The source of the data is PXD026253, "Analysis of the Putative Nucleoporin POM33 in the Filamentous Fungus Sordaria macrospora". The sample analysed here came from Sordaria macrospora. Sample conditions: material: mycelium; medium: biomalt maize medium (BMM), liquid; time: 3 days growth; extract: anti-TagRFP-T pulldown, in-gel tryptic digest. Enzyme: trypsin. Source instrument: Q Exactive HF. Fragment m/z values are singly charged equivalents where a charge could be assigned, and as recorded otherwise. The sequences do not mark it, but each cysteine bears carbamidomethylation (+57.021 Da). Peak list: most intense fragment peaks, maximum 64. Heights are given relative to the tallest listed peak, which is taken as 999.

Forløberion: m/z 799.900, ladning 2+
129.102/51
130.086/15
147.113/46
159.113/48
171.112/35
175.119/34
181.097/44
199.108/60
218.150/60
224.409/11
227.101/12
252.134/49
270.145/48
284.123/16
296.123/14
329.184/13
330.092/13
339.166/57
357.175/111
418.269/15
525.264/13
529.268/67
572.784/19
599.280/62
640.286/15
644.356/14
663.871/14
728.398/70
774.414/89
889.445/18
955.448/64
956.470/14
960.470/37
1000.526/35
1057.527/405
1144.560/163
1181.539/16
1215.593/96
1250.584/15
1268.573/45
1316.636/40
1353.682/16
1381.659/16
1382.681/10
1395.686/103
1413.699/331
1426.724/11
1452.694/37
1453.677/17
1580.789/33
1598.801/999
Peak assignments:
147.113  y1 +K
218.150  y2 +A
418.269  y4 +SL
644.356  y6 +PE
1000.526  y10
663.871  y13 2+ +GIR
728.398  y14 2+ +E
330.092  b3 +(+27.99)-DEG
599.280  b5 +IR
955.448  b9
1181.539  b11 +PE
1268.573  b12 +S
1381.659  b13 +L
1452.694  b14 +A
129.102  y1-H2O
130.086  y1-NH3
1250.584  b12-H2O
1598.801  prec
Candidate peptides:
1) (+27.99)-DEGIRPGTTPESLAK (prob. 0.40)